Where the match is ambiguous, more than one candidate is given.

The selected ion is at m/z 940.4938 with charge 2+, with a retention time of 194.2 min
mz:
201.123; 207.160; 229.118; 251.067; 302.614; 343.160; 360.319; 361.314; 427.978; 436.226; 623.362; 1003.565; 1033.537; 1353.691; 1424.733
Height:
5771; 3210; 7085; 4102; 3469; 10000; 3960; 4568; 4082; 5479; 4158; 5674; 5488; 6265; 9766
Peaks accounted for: 436.226 is y3 | 1353.691 is y11 | 1424.733 is y12 | 229.118 is b2 | 343.160 is b3 | 201.123 is a2
Rank 1: DINIAFVNELAMIFNR
ID confidence: 90%
Lower-ranked matches: -
Modified residues: none
Formula: C85H134N22O24S
Mass error: +3.6 ppm
Matched intensity: 53%
Taxon: Chlorobaculum tepidum
Measured neutral mass: 1878.973 Da
Residues the ladder does not order: D1-I2, F6-I13, F14-R16

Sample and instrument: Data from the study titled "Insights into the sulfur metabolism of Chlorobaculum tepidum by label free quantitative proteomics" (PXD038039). The analysed material came from Chlorobaculum tepidum TLS. Sample conditions: material: whole cell lysate; time: 40 hours post incubation. The protease used was trypsin. The technique used to fragment the peptides was HCD.